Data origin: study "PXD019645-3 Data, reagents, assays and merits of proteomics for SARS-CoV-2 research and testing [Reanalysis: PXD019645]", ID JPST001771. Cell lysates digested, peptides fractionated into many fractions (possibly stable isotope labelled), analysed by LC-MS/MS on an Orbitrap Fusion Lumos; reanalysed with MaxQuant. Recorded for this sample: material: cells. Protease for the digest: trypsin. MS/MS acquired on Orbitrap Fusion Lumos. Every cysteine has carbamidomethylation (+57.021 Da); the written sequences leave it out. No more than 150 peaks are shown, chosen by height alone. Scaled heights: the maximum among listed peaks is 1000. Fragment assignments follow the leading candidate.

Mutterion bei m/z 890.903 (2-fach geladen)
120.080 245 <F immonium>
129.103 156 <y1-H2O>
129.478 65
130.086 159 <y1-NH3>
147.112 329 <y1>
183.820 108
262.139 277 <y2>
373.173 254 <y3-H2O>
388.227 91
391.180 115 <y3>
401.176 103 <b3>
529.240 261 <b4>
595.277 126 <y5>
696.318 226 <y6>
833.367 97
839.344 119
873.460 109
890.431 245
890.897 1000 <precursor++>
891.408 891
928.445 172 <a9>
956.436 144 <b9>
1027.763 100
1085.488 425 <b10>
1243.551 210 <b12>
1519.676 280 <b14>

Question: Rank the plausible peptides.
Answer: {"RDEQPSGSVETGFEDK": 0.99}

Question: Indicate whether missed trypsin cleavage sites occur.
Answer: 1 left uncut: after R1.

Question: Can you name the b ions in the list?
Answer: b3, b4, b9, b10, b12 and b14.

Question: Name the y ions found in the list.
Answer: y1, y2, y3, y5 and y6.